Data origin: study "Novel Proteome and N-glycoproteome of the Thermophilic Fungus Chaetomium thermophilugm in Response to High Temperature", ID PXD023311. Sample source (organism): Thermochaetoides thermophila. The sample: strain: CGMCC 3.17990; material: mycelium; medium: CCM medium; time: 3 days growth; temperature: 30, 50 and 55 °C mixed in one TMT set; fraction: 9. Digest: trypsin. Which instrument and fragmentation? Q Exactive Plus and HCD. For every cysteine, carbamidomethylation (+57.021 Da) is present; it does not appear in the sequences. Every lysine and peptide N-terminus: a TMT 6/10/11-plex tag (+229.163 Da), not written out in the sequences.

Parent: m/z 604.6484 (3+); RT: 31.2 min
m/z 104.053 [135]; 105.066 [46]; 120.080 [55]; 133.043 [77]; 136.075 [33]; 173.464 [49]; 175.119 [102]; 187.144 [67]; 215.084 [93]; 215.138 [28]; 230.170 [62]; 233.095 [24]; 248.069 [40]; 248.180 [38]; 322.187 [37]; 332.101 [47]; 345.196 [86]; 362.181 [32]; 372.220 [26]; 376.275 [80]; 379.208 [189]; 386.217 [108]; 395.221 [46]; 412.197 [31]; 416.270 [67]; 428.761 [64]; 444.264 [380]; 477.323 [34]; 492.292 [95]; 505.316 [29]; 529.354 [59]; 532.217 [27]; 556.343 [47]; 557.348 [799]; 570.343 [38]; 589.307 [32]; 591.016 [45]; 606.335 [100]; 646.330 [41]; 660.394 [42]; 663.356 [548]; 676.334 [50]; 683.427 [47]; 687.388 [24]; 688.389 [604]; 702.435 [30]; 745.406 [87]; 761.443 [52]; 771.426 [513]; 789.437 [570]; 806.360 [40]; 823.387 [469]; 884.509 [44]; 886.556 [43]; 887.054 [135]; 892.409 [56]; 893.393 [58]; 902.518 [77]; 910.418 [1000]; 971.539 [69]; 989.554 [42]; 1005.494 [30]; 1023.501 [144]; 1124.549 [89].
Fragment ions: 175.12 = y1 +R | 322.19 = y2 +F | 379.21 = y3 +G | 492.29 = y4 +L | 606.34 = y5 +N | 663.36 = y6 +G | 823.39 = y7 +C | 412.20 = y7++ | 910.42 = y8 +S | 1023.50 = y9 +L | 1124.55 = y10 +T | 345.20 = b1 +D | 444.26 = b2 +V | 557.35 = b3 +I | 688.39 = b4 +M | 789.44 = b5 +T | 902.52 = b6 +L | 989.55 = b7 +S | 362.18 = y3-NH3 | 589.31 = y5-NH3 | 646.33 = y6-NH3 | 806.36 = y7-NH3 | 892.41 = y8-H2O | 893.39 = y8-NH3 | 1005.49 = y9-H2O | 771.43 = b5-H2O | 884.51 = b6-H2O | 971.54 = b7-H2O | 416.27 = a2 | 529.35 = a3 | 660.39 = a4 | 761.44 = a5 | 187.14 = int TL-CO | 215.08 = int MT-H2O | 215.14 = int TL | 233.10 = int MT | 248.07 = int SC | 332.10 = int CGN | 104.05 = imm. M | 120.08 = imm. F | 133.04 = imm. C(cam) | 230.17 = intact tag
Proposed peptide: DVIMTLSCGNLGFR
Assignment confidence: firm
Molecular formula: C75[13C]4H131N20[15N]O23S2
Share of listed intensity explained: 86%
Bond coverage: 13 of 13
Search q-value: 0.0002
From protein: Small ribosomal subunit protein uS11m (CTHT_0056440, G0SC97)
Protein positions: 147-160
Stretches of unproven order: none